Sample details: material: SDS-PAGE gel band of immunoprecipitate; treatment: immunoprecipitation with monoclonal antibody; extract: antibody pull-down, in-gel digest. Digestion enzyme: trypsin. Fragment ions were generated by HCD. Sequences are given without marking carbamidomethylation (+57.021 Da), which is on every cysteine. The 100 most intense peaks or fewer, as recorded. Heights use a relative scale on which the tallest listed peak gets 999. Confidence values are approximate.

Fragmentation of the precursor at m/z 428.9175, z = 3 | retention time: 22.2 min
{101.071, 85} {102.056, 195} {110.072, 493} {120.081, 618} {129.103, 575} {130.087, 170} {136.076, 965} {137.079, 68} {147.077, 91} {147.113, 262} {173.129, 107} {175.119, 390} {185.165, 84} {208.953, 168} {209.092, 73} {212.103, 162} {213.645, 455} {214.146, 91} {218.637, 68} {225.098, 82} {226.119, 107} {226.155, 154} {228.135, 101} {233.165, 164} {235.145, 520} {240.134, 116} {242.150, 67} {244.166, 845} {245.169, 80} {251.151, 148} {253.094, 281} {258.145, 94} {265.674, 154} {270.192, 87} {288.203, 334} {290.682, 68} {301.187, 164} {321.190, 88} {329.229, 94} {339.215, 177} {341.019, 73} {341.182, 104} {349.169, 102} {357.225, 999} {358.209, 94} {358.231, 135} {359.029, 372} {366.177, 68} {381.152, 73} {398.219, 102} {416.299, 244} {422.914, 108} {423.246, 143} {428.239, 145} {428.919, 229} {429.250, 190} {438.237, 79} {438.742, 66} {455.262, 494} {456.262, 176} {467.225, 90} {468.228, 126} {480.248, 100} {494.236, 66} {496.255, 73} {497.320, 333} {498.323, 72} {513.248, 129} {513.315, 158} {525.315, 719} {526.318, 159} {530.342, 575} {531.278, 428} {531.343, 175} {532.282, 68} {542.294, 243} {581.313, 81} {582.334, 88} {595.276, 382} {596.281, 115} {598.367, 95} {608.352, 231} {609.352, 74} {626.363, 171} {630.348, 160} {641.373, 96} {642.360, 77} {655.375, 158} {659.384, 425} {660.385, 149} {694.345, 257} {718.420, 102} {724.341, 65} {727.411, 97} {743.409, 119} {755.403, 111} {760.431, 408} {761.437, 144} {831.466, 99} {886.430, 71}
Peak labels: y1 175.119, y2 288.203, y3 416.299, y4 530.342, y4++ 265.674, y5 659.384, y6 760.431, y7 831.466, b2 270.192, b3 357.225, b5 525.315, b6 626.363, b7 755.403, y4-NH3 513.315, y5-H2O 641.373, y5-NH3 642.360, y5-H2O++ 321.190, y6-NH3 743.409, b3-H2O 339.215, b4-H2O++ 218.637, b6-H2O 608.352, a3 329.229, a5 497.320, a6 598.367, a7 727.411, precursor-H2O+++ 422.914, precursor-NH3+++ 423.246, precursor+++ 428.919, E immonium 102.056, b3 isotope 358.231, precursor+++ isotope 429.250, a5 isotope 498.323, b5 isotope 526.318, y4 isotope 531.343, b6-H2O isotope 609.352, y5 isotope 660.385, y6 isotope 761.437
Matches:
  RLSPATENKLR: 0.99
Modifications: none | Theoretical neutral mass: 1283.7310 Da | Error: -0.2 ppm | Backbone bonds with an ion: 9 of 10 | Observed mass: 1283.731 Da